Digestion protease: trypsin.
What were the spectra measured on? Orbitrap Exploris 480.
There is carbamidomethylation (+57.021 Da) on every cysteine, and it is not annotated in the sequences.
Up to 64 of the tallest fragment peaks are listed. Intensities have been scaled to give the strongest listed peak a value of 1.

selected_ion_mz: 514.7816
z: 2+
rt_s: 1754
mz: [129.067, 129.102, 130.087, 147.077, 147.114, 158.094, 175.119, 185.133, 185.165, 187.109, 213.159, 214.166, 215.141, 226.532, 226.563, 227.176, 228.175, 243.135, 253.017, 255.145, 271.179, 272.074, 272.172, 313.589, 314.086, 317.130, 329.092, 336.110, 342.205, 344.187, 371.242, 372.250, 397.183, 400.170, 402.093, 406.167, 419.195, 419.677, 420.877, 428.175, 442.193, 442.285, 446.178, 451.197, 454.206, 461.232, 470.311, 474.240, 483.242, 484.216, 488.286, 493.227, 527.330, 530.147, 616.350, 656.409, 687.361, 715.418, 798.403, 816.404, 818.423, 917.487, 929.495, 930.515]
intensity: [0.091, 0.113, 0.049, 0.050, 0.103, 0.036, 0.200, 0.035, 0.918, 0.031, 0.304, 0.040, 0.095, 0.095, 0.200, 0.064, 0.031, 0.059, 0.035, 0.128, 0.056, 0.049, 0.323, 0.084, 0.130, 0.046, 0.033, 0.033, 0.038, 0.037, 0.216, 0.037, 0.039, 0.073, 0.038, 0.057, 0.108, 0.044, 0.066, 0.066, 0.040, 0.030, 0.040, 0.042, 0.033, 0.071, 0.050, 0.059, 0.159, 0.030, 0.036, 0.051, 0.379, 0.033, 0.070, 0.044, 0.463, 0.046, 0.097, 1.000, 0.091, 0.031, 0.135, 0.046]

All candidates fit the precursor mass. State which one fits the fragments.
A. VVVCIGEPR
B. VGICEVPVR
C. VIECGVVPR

Answer: C
b and y ions with a match: 3 for A, 4 for B and 11 for C.

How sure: 99%
Peak identities: y(7)+ = 816.404 | a(2)+ = 185.165 | y(6)+ = 687.361 | y(5)+ = 527.330 | y(2)+ = 272.172 | b(2)+ = 213.159 | y(3)+ = 371.242 | y(1)+ = 175.119 | y(8)+ = 929.495 | y(2)-NH3+ = 255.145 | y(7)-H2O+ = 798.403 | internal IE-CO = 215.141 | internal IE = 243.135 | y(4)+ = 470.311 | internal CGV = 317.130 | b(3)+ = 342.205 | y(6)++ = 344.187 | y(1)-NH3+ = 158.094 | b(4)-H2O+ = 484.216